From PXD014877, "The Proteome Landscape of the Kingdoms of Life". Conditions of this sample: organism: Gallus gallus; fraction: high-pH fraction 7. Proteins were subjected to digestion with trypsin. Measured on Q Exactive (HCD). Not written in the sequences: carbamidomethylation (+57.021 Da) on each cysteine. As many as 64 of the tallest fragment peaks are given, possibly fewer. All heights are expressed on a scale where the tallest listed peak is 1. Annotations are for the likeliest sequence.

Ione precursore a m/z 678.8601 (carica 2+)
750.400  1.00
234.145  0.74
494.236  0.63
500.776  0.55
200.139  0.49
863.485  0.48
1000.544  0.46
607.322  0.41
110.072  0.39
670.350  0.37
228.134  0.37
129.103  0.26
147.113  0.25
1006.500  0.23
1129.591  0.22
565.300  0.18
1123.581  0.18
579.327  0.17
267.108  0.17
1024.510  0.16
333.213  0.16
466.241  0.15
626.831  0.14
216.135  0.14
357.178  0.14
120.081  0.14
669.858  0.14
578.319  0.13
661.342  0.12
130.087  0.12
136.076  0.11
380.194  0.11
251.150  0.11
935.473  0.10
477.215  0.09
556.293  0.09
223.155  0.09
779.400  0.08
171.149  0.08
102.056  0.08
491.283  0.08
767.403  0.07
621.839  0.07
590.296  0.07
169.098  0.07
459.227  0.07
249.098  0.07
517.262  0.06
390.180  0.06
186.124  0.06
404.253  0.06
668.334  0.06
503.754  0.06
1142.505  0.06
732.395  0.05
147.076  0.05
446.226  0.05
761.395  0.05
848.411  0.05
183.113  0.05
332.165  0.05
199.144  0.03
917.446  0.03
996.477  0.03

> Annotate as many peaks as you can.
y1 147.113; y2 234.145; y3 333.213; y4 404.253; y5 491.283; y6 578.319; y8 750.400; y9 863.485; y10 1000.544; y10++ 500.776; y11 1129.591; y11++ 565.300; y12++ 621.839; b2 228.134; b3 357.178; b4 494.236; b5 607.322; b7 779.400; b10 1024.510; b11 1123.581; y1-H2O 129.103; y1-NH3 130.087; y2-H2O 216.135; y8-H2O 732.395; y11-H2O++ 556.293; b4-NH3 477.215; b5-NH3 590.296; b7-H2O 761.395; b10-H2O 1006.500; b10-H2O++ 503.754; a2 200.139; a4 466.241; a5 579.327; precursor-H2O++ 669.858; precursor-NH3++ 670.350; HI-CO internal 223.155; EH-H2O internal 249.098; HI internal 251.150; EH internal 267.108; LEH internal 380.194; E immonium 102.056; H immonium 110.072

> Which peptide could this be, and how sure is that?
NLEHIATSSAVSK
Confidence: confident, 99%

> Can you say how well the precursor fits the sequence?
The computed m/z is 678.8595; the error is therefore +0.8 ppm.